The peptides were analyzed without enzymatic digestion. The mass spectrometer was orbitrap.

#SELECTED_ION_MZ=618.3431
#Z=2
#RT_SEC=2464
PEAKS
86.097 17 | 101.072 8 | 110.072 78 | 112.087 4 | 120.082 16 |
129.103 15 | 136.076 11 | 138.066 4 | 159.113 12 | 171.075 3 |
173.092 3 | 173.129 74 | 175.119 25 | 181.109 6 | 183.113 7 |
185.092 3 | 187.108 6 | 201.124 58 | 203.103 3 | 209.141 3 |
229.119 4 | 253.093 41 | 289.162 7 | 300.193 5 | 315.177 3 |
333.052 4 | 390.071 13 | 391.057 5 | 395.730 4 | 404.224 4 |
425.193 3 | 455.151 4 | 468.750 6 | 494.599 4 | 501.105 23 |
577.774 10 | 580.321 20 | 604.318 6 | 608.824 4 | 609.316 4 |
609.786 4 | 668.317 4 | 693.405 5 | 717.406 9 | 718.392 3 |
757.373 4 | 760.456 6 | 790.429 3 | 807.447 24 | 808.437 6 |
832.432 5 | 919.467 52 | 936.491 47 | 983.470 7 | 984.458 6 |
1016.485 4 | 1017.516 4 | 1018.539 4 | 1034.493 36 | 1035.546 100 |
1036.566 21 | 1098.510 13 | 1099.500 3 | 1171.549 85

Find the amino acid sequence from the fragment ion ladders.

With a charge of 2+, the precursor at m/z 618.3431 amounts to 1234.672 Da as a neutral molecule.

y ions in order from the C-terminus, measured from water plus a proton (19.018):
y1 175.119: +156.101 = R
y2 289.162: +114.043 = N
y4 580.321: +291.159 = possibly K + Y (order not shown)
y5 693.405: +113.084 = L/I
y6 807.447: +114.042 = N
y7 936.491: +129.044 = E
Going from the last y ion to the whole peptide (MH+): 299.19 = a gap that this step does not resolve

b ions read from the N-terminal end; the starting point is a proton (1.007):
b2 201.124: +200.117 = possibly L/I + S, or T + V (order not shown)
b3 300.193: +99.069 = V

That gives (200.117 Da)VENL(291.159 Da)NR; these steps do not settle the rest. L stands for leucine or isoleucine, which have the same mass.

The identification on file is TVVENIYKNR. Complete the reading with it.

200.117 = TV (calculated 200.116)
291.159 = YK (calculated 291.158)
Its calculated mass is 1234.667 Da, and the precursor gives 1234.672.

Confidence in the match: almost certain
Matched peaks:
y1	175.119
y2	289.162
y4	580.321
y5	693.405
y6	807.447
y6^2	404.224
y7	936.491
y7^2	468.750
b2	201.124
b3	300.193
y6-NH3	790.429
y7-NH3	919.467
y8-NH3	1018.539
b2-H2O	183.113
a2	173.129
int(VE)	229.119
immonium L/I	86.097
immonium R-NH3	112.087
immonium Y	136.076